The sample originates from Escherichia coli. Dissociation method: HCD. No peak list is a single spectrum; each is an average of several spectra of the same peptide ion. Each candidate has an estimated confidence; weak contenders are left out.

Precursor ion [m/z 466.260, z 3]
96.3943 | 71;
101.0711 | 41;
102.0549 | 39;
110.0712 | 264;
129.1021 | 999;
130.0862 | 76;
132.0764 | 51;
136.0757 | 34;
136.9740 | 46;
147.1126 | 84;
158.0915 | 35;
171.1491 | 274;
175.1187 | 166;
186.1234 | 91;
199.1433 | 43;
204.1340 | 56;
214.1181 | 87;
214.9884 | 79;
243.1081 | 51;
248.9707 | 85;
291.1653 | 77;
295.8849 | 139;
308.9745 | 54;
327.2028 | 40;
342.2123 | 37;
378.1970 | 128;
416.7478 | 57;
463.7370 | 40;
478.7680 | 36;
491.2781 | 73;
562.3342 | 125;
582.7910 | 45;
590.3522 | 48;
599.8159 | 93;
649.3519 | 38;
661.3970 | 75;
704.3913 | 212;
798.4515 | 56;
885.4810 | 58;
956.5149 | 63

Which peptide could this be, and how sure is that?
VVNQASHVSAKTR
Assignment confidence: near certain, 99%

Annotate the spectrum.
mz,ion
175.1187,y1
562.3342,y5
661.3970,y6
798.4515,y7
885.4810,y8
956.5149,y9
478.7680,y9(2+)
599.8159,y11(2+)
649.3519,y12(2+)
199.1433,b2
158.0915,y1-NH3
171.1491,a2
101.0711,immonium Q
110.0712,immonium H

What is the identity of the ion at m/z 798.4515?
m/z 798.4515 is y7: the last 7 residues (HVSAKTR), charge 1+.

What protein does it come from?
Lactose operon repressor (lacI, P03023), residues 23 to 35.